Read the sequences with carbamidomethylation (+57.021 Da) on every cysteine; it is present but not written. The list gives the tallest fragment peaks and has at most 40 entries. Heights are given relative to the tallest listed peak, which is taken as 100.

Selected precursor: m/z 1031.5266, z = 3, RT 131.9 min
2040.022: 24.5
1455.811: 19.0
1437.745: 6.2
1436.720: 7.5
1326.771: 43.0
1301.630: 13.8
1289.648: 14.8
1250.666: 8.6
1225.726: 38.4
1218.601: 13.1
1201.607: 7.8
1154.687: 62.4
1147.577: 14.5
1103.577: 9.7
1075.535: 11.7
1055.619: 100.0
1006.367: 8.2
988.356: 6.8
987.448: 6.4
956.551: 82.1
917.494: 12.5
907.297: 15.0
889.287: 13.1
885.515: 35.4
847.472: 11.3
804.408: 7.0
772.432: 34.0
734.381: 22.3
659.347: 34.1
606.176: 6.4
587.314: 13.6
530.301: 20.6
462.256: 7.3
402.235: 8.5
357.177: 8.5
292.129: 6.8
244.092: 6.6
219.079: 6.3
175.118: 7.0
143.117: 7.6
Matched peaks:
m/z 292.129: b_3
m/z 402.235: y_4
m/z 530.301: y_5
m/z 587.314: y_6
m/z 734.381: y_7
m/z 847.472: y_8
m/z 1147.577: y_11
m/z 1218.601: y_12
m/z 1289.648: y_13
Best candidate: GYAVGGGNVLNVVCDLTIAADNAIFGQTGPK isolated at M+1
Certainty: high
Modifications: only the fixed ones | Formula: C135H215N37O44S | Bonds covered: 9 of 30 | Neutral mass: 3091.558 Da (M+1 peak) | Residues the ladder does not order: G1-A3, V4-I18, D21-A23, T28-K31

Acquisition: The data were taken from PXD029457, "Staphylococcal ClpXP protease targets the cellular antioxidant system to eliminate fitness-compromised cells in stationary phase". The origin of the sample is Staphylococcus aureus. Enzymatic digestion was performed using trypsin. Recorded on Orbitrap Fusion Lumos.